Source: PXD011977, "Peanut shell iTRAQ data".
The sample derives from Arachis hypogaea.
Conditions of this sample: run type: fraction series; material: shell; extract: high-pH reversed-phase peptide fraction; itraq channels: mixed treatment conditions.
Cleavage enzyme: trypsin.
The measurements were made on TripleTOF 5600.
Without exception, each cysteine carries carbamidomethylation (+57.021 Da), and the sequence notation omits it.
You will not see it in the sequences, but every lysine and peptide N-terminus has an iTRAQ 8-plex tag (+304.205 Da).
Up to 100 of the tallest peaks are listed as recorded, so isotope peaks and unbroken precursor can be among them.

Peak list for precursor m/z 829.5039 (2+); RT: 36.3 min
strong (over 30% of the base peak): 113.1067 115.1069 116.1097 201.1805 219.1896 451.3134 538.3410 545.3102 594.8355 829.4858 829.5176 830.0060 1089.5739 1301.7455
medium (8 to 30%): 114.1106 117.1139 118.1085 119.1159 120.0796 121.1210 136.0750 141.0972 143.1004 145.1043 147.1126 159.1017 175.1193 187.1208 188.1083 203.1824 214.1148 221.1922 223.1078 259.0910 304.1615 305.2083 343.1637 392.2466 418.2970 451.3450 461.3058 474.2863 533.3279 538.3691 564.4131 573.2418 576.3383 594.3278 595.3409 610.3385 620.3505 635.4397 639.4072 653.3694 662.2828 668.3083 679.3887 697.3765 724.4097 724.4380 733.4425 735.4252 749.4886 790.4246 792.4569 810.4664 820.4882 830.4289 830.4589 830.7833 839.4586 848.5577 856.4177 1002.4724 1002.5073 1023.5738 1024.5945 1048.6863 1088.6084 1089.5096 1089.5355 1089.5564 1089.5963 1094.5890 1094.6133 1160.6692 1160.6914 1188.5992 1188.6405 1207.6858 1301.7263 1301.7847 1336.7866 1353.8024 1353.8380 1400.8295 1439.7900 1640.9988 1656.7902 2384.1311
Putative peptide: SFASIVNALK
Certainty: fairly confident, 90%
Modified residues: only the fixed ones
Chemical formula: C62[13C]14H128N18[15N]2O20
Calculated mass: 1657.0024 Da
Precursor error: -5.5 ppm
Cleavages seen: 8 of 9
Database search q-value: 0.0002
Observed mass: 1656.993 Da
Fragment assignments: y1 (451.3134); y2 (564.4131); y3 (635.4397); y4 (749.4886); y5 (848.5577); y7 (1048.6863); b1 (392.2466); b3 (610.3385); b4 (697.3765); b5 (810.4664); b7 (1023.5738); b8 (1094.6133); b9 (1207.6858); b5-H2O (792.4569); parent-H2O++ (820.4882); tag reporter (113.1067); tag reporter (114.1106); tag reporter (115.1069); tag reporter (116.1097); tag reporter (117.1139); tag reporter (118.1085); tag reporter (119.1159); tag reporter (121.1210)